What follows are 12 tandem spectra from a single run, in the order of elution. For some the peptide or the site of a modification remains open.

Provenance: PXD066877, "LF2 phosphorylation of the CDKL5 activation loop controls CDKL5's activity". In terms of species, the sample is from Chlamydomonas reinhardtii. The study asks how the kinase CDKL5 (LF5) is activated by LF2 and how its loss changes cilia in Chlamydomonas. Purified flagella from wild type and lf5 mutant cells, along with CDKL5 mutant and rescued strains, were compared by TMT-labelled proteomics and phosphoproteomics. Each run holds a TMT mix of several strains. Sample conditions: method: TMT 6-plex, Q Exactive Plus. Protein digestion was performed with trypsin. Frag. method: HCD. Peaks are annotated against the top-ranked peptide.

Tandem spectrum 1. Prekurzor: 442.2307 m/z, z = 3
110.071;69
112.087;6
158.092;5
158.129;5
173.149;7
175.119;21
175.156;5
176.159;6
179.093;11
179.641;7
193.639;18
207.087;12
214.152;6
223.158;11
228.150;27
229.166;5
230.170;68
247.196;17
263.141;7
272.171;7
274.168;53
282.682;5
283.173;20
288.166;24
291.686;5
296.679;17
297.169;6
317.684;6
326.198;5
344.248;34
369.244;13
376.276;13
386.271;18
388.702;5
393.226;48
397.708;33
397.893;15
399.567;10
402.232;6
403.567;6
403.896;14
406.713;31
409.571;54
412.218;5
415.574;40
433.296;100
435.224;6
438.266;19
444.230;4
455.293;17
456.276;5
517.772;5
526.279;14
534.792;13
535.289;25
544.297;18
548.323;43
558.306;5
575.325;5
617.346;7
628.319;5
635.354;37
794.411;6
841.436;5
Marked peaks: 376.276 [y1 +K[TMT6plex]], 433.296 [y2 +G], 548.323 [y3 +D], 635.354 [y4 +S], 386.271 [b1 +[TMT6plex]-R], 193.639 [b1^2], 617.346 [y4-H2O], 841.436 [y6-H3PO4], 455.293 [b2-H3PO4], 228.150 [b2-H3PO4^2], 296.679 [b3-H3PO4^2], 794.411 [b5-H3PO4], 397.708 [b5-H3PO4^2], 409.571 [prec-H3PO4^3], 110.071 [H immonium], 112.087 [R-NH3 immonium], 230.170 [tag ion]
Sequence: [TMT6plex]-RS[Phospho]HSDGK[TMT6plex]
Est. probability: 99%
PTMs: a TMT 6/10/11-plex tag on the N-terminus, phosphorylation on S2 and a TMT 6/10/11-plex tag on K7

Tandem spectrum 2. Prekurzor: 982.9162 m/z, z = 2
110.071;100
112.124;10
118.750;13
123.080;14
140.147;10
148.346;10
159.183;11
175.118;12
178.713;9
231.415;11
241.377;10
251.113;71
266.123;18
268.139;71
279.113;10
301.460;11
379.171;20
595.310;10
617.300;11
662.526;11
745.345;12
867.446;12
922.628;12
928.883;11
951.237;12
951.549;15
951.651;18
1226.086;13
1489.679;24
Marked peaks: 175.118 [y1 +R], 617.300 [y6], 867.446 [y8 +LH], 251.113 [b2 +[Acetyl]-AH], 379.171 [b3 +Q], 110.071 [H immonium]
Sequence: [Acetyl]-AHQPPDQDS[Phospho]LHGENAAR
Est. probability: 90%
PTMs: acetylation on the N-terminus and phosphorylation on S9

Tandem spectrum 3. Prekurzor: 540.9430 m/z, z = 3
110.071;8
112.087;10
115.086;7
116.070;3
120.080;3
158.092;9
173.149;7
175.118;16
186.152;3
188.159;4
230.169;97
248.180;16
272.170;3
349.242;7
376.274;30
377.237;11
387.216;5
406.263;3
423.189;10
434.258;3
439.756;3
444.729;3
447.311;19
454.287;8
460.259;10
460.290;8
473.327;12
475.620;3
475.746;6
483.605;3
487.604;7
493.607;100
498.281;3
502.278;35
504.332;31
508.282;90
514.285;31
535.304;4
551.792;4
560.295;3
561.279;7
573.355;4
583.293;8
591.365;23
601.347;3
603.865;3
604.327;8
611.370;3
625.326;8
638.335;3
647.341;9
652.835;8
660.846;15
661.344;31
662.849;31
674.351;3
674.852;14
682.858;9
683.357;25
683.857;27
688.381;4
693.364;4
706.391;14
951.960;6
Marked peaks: 376.274 [y1 +K[TMT6plex]], 447.311 [y2 +A], 504.332 [y3 +G], 591.365 [y4 +S], 706.391 [y5 +D], 460.259 [y7^2 +GR], 377.237 [b1 +[TMT6plex]-F], 434.258 [b2 +G], 535.304 [b3 +T], 573.355 [y4-H2O], 688.381 [y5-H2O], 604.327 [b4-H3PO4], 661.344 [b5-H3PO4], 349.242 [a1], 406.263 [a2], 508.282 [prec-H3PO4^3], 112.087 [R-NH3 immonium], 120.080 [F immonium], 230.169 [tag ion]
Sequence: [TMT6plex]-FGTS[Phospho]GRDSGAK[TMT6plex]
Est. probability: 95%
PTMs: a TMT 6/10/11-plex tag on the N-terminus, phosphorylation on S4 and a TMT 6/10/11-plex tag on K11

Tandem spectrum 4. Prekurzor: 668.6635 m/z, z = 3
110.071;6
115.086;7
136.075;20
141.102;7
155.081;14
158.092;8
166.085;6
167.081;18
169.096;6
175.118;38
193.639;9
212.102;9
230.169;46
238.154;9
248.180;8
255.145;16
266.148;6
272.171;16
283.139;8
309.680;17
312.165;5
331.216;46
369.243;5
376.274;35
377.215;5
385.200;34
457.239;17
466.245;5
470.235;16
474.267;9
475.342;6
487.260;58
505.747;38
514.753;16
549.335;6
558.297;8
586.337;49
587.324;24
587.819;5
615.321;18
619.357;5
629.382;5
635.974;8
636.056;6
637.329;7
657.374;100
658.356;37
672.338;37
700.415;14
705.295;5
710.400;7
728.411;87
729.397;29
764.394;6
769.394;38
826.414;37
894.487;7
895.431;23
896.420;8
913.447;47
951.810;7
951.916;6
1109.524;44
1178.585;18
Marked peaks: 175.118 [y1 +R], 487.260 [y5], 558.297 [y6 +A], 615.321 [y7 +G], 672.338 [y8 +G], 769.394 [y9 +P], 385.200 [y9^2], 826.414 [y10 +G], 913.447 [y11 +S], 331.216 [b1 +[TMT6plex]-T], 586.337 [b4 +PSA], 657.374 [b5 +A], 728.411 [b6 +A], 158.092 [y1-NH3], 470.235 [y5-NH3], 895.431 [y11-H2O], 896.420 [y11-NH3], 710.400 [b6-H2O], 894.487 [b8-H3PO4], 629.382 [a5], 700.415 [a6], 141.102 [internal AP-CO], 155.081 [internal GP], 169.096 [internal AP], 212.102 [internal GPG], 283.139 [internal PGGA], 230.169 [tag ion]
Sequence: [TMT6plex]-TPSAAAPS[Phospho]VSGPGGAPSAGR
Est. probability: 98%
PTMs: a TMT 6/10/11-plex tag on the N-terminus and phosphorylation on S8

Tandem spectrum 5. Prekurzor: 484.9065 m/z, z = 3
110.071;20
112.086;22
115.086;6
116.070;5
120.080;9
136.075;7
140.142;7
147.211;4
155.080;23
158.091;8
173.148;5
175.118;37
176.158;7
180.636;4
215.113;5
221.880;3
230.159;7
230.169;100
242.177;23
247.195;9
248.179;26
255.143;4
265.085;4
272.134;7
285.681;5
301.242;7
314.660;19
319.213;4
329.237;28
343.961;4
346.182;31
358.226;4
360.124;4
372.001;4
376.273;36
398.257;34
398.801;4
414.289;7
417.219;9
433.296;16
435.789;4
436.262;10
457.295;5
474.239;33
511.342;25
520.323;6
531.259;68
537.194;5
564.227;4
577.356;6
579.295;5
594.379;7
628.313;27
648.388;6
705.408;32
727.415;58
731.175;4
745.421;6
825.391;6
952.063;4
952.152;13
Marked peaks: 175.118 [y1 +R], 346.182 [y4 +GGG], 417.219 [y5 +A], 474.239 [y6 +G], 531.259 [y7 +G], 628.313 [y8 +P], 314.660 [y8^2], 329.237 [b1 +[TMT6plex]-V], 825.391 [b5], 158.091 [y1-NH3], 215.113 [y2-NH3], 272.134 [y3-NH3], 398.257 [b2-H3PO4], 511.342 [b3-H3PO4], 727.415 [b5-H3PO4], 301.242 [a1], 155.080 [internal PG], 112.086 [R-NH3 immonium], 230.169 [tag ion]
Sequence: [TMT6plex]-VS[Phospho]LTDPGGAGGGR
Est. probability: 95%
PTMs: a TMT 6/10/11-plex tag on the N-terminus and phosphorylation on S2

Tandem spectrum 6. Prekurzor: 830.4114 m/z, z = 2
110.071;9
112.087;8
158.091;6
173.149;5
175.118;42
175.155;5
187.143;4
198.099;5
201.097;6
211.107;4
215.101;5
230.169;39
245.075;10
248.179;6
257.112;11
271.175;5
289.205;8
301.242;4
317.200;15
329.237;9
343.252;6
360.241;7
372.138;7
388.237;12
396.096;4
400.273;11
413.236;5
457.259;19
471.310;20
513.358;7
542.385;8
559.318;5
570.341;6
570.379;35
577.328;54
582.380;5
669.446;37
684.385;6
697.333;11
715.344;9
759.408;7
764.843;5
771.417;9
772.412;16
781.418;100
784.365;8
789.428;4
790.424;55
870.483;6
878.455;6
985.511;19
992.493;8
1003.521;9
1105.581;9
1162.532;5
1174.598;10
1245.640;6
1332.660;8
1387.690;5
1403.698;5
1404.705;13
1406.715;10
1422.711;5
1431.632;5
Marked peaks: 175.118 [y1 +R], 577.328 [y5], 878.455 [y8 +SVD], 992.493 [y9 +N], 1105.581 [y10 +L], 317.200 [b1 +[TMT6plex]-S], 388.237 [b2 +A], 158.091 [y1-NH3], 271.175 [y2-NH3], 559.318 [y5-H2O], 1174.598 [y11-H3PO4], 1245.640 [y12-H3PO4], 457.259 [b3-H3PO4], 570.341 [b4-H3PO4], 684.385 [b5-H3PO4], 771.417 [b6-H3PO4], 870.483 [b7-H3PO4], 985.511 [b8-H3PO4], 289.205 [a1], 360.241 [a2], 781.418 [prec-H3PO4^2], 215.101 [internal VD], 112.087 [R-NH3 immonium], 230.169 [tag ion]
Sequence: [TMT6plex]-SAS[Phospho]LNSVDSTTLR
Est. probability: 99%
PTMs: a TMT 6/10/11-plex tag on the N-terminus and phosphorylation on S3

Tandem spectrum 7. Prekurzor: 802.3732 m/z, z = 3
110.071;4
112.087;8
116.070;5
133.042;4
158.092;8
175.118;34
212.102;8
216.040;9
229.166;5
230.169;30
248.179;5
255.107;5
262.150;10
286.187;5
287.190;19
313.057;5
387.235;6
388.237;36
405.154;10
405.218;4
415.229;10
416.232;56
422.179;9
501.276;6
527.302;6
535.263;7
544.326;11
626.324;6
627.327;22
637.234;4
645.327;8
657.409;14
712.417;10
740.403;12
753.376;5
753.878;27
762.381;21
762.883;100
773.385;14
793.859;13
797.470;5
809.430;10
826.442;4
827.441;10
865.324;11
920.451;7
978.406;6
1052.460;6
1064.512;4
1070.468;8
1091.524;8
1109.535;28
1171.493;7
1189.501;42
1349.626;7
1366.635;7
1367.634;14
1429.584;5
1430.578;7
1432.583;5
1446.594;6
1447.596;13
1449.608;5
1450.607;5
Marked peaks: 175.118 [y1 +R], 501.276 [y5], 645.327 [y7 +GS], 773.385 [y9 +GA], 920.451 [y10 +F], 1064.512 [y12 +GS], 544.326 [b3 +[TMT6plex]-VSQ], 657.409 [b4 +L], 158.092 [y1-NH3], 527.302 [b3-NH3], 797.470 [b6-CH4SO], 112.087 [R-NH3 immonium], 230.169 [tag ion]
Sequence: [TMT6plex]-VSQLM[Oxidation]GQGS[Phospho]QGSFGAGSPSAAR
Est. probability: 80%
Next best: [TMT6plex]-VSQLM[Oxidation]GQGSQGS[Phospho]FGAGSPSAAR (10%)
Localization is not certain.

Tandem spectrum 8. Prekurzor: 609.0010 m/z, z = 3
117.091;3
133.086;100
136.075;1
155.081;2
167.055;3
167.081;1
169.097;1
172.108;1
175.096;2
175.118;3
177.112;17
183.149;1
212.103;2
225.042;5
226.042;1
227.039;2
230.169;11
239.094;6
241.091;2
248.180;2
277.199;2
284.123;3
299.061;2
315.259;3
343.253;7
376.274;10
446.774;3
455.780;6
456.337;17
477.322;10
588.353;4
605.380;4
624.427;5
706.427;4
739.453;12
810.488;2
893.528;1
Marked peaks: 376.274 [y1 +K[TMT6plex]], 477.322 [y2 +T], 605.380 [y3 +Q], 706.427 [y4 +T], 343.253 [b1 +[TMT6plex]-I], 456.337 [b2 +L], 624.427 [b4 +PA], 739.453 [b5 +D], 810.488 [b6 +A], 588.353 [y3-NH3], 893.528 [b7-H3PO4], 315.259 [a1], 284.123 [internal PAD], 230.169 [tag ion]
Sequence: [TMT6plex]-ILPADAT[Phospho]QTQTK[TMT6plex]
Est. probability: 98%
PTMs: a TMT 6/10/11-plex tag on the N-terminus, phosphorylation on T7 and a TMT 6/10/11-plex tag on K12

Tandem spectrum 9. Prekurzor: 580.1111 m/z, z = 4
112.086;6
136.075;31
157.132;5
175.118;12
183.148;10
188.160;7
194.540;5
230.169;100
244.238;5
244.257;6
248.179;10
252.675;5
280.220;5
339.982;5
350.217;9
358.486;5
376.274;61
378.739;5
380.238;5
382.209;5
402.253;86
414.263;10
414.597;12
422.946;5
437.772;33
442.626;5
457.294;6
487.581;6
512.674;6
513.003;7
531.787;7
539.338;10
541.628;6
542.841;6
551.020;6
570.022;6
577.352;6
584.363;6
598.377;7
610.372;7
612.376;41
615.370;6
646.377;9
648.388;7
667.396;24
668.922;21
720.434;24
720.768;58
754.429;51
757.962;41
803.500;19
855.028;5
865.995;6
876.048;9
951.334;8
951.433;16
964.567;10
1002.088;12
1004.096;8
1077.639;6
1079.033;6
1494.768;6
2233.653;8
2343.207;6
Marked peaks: 376.274 [y1 +K[TMT6plex]], 539.338 [y2 +Y], 610.372 [y3 +A], 667.396 [y4 +G], 754.429 [y5 +S], 964.567 [y7 +PI], 1077.639 [y8 +L], 757.962 [y12^2], 865.995 [y14^2 +TD], 803.500 [b3 +[TMT6plex]-K[TMT6plex]TD], 402.253 [b3^2], 437.772 [b4^2 +A], 542.841 [b6^2 +PL], 414.263 [b7^3 +R], 551.020 [b11^3], 570.022 [b12^3 +G], 612.376 [b7-NH3^2], 668.922 [b8-NH3^2], 112.086 [R-NH3 immonium], 136.075 [Y immonium], 230.169 [tag ion], 414.597 [b7^3 M+1]
Sequence: [TMT6plex]-K[TMT6plex]TDAPLRLPISGAYK[TMT6plex]
Est. probability: 99%
PTMs: a TMT 6/10/11-plex tag on the N-terminus, a TMT 6/10/11-plex tag on K1 and a TMT 6/10/11-plex tag on K15

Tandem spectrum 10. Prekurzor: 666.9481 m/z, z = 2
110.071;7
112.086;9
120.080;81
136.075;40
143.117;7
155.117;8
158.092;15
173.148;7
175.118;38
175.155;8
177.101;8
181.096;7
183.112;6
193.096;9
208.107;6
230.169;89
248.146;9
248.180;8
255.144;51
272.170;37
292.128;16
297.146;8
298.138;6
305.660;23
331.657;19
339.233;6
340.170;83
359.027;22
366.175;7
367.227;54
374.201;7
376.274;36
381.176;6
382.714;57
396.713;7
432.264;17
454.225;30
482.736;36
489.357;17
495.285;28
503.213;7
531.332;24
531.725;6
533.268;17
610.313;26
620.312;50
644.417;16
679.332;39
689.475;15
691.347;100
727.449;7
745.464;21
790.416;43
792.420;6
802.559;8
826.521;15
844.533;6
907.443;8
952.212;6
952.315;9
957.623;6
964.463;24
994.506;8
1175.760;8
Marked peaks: 376.274 [y1 +K[TMT6plex]], 489.357 [y2 +I], 689.475 [y4 +TV], 802.559 [y5 +L], 432.264 [b2 +[TMT6plex]-TT], 531.332 [b3 +V], 644.417 [b4 +L], 745.464 [b5 +T], 844.533 [b6 +V], 957.623 [b7 +I], 727.449 [b5-H2O], 826.521 [b6-H2O], 230.169 [tag ion]
Sequence: [TMT6plex]-TTVLTVIK[TMT6plex]
Est. probability: 90%
PTMs: a TMT 6/10/11-plex tag on the N-terminus and a TMT 6/10/11-plex tag on K8

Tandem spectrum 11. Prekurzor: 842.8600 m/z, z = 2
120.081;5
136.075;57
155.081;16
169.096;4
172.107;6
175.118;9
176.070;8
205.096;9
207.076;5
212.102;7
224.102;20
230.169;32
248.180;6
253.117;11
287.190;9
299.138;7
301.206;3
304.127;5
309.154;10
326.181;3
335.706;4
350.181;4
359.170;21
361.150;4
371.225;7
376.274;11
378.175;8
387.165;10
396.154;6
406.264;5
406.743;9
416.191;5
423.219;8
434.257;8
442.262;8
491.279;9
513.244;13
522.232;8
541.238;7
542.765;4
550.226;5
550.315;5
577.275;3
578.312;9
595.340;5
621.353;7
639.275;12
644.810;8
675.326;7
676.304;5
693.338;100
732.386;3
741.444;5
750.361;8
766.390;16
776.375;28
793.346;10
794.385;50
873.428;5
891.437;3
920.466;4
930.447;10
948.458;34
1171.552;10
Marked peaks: 253.117 [y2 +YA], 287.190 [b1 +[TMT6plex]-G], 434.257 [b2 +F], 491.279 [b3 +G], 578.312 [b4 +S], 693.338 [b5 +D], 794.385 [b6 +T], 891.437 [b7 +P], 948.458 [b8 +G], 639.275 [y6-H3PO4], 793.346 [y8-H3PO4], 675.326 [b5-H2O], 776.375 [b6-H2O], 873.428 [b7-H2O], 930.447 [b8-H2O], 1171.552 [b11-H3PO4], 406.264 [a2], 550.315 [a4], 766.390 [a6], 920.466 [a8], 155.081 [internal PG], 205.096 [internal FG], 212.102 [internal GPG], 309.154 [internal PGPG], 120.081 [F immonium], 136.075 [Y immonium], 230.169 [tag ion]
Sequence: [TMT6plex]-GFGSDTPGPGS[Phospho]YYA
Est. probability: 99%
PTMs: a TMT 6/10/11-plex tag on the N-terminus and phosphorylation on S11

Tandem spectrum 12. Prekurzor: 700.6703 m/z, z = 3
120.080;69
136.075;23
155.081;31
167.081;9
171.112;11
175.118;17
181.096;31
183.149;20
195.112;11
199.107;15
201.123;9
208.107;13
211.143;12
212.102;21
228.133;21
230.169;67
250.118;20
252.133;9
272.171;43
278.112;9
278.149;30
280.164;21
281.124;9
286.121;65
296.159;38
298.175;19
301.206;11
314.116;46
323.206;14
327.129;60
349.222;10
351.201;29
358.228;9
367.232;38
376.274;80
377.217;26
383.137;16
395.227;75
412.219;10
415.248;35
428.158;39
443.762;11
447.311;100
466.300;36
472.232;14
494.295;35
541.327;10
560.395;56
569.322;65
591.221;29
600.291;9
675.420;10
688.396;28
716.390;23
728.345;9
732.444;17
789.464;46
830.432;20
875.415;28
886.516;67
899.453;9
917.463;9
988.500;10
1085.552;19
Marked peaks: 175.118 [y1 +R], 272.171 [y2 +P], 301.206 [b1 +[TMT6plex]-A], 358.228 [b2 +G], 415.248 [b3 +G], 569.322 [b5 +PG], 716.390 [b6 +F], 830.432 [b7 +N], 917.463 [b8 +S], 472.232 [y4-H3PO4], 600.291 [y5-H3PO4], 728.345 [y6-H3PO4], 875.415 [y7-H3PO4], 988.500 [y8-H3PO4], 1085.552 [y9-H3PO4], 494.295 [b4-H2O], 899.453 [b8-H2O], 541.327 [a5], 688.396 [a6], 212.102 [internal GGP], 280.164 [internal SPL-H2O], 298.175 [internal SPL], 412.219 [internal NSPL], 120.080 [F immonium], 230.169 [tag ion]
Sequence: [TMT6plex]-AGGPGFNSPLFQQMS[Phospho]PR
Est. probability: 99%
PTMs: a TMT 6/10/11-plex tag on the N-terminus and phosphorylation on S15